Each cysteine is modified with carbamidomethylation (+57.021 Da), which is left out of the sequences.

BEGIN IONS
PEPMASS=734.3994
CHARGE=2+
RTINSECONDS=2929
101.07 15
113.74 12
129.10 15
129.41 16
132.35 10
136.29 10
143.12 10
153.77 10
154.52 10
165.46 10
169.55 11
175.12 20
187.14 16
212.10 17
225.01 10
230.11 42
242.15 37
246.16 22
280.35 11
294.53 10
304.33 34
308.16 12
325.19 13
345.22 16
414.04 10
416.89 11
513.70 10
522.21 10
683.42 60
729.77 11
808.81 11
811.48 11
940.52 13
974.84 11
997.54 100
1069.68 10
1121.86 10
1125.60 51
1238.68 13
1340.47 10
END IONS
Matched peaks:
- y1, 175.12
- y2, 246.16
- y3, 345.22
- y6, 683.42
- y7, 811.48
- y8, 940.52
- y9, 997.54
- y10, 1125.60
- y11, 1238.68
- b2, 230.11
- b2-H2O, 212.10
- b3-H2O, 325.19
- a1, 101.07
- int LQ, 242.15
Candidate peptides: {"QTLQGEQPLQVAR": "99%"}
PTMs: none; Chemical formula: C62H106N20O21; Precursor mass error: +0.1 ppm; Explained intensity: 58%; Precursor neutral mass: 1466.784 Da; Stretches of unproven order: Q1-T2, P8-Q10

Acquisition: Enzyme: trypsin. The instrument in this experiment was Q Exactive.